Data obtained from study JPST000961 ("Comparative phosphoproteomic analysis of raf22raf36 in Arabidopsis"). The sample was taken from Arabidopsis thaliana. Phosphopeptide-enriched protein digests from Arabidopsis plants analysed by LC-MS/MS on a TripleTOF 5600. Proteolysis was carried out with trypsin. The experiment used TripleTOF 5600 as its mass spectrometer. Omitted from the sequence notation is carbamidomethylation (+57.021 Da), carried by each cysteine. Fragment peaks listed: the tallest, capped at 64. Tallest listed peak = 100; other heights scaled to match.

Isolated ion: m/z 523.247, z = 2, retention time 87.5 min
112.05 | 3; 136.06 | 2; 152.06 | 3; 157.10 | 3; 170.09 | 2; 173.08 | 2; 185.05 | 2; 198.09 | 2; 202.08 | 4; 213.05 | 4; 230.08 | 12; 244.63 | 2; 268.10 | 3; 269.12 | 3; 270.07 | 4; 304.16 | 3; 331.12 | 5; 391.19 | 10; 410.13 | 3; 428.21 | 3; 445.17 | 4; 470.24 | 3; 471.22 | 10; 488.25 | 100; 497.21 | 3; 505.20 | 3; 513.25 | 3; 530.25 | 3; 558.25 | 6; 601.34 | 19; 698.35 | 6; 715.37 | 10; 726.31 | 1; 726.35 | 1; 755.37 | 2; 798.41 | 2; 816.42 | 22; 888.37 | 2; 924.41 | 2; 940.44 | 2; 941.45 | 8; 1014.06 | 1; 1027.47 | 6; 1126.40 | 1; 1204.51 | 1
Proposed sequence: DNTNLPSER
Conf.: 0.99
Formula: C41H68N14O18; Monoisotopic mass: 1044.4836 Da; Bonds covered: 6 of 8; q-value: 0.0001; Precursor neutral mass: 1044.479 Da; Order not shown by the fragments: D1-N2, E8-R9
Fragment matches: 488.25: y4, 816.42: y7, 601.34: y5, 230.08: b2, 471.22: y4-NH3, 715.37: y6, 391.19: y3, 558.25: b5, 698.35: y6-NH3, 331.12: b3, 202.08: a2, 213.05: b2-NH3, 445.17: b4, 304.16: y2, 470.24: y4-H2O, 798.41: y7-H2O